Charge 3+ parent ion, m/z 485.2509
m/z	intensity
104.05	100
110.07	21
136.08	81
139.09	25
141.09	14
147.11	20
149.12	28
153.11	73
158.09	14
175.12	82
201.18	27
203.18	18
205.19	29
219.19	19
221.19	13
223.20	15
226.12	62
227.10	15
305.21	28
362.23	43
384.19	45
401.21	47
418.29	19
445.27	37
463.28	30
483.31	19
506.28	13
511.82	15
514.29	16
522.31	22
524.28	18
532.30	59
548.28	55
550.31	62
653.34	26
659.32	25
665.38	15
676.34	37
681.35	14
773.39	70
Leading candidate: [iTRAQ8plex]-GTSMPQFPER
Estimated confidence: 99%
PTMs: an iTRAQ 8-plex tag on the N-terminus | Molecular formula: C56[13C]7H100N17[15N]O19S | Precursor error: -2.0 ppm | Backbone bonds with an ion: 8 of 9 | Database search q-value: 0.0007
Assigned peaks: 175.12 [y1] | 401.21 [y3] | 548.28 [y4] | 676.34 [y5] | 773.39 [y6] | 362.23 [b1] | 463.28 [b2] | 550.31 [b3] | 681.35 [b4] | 158.09 [y1-NH3] | 384.19 [y3-NH3] | 659.32 [y5-NH3] | 445.27 [b2-H2O] | 532.30 [b3-H2O] | 522.31 [a3] | 226.12 [int(PQ)] | 227.10 [int(PE)] | 104.05 [imm M]

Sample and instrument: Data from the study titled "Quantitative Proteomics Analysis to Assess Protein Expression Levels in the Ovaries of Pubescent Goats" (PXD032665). The sample under study is from Capra hircus. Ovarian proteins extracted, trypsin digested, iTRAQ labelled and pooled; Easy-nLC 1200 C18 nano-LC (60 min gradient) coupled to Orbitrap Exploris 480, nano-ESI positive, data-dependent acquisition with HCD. Sample conditions: strain: Anhui white goat; material: ovary; itraq mix: prepubertal and pubertal ovaries. The sample was digested using trypsin.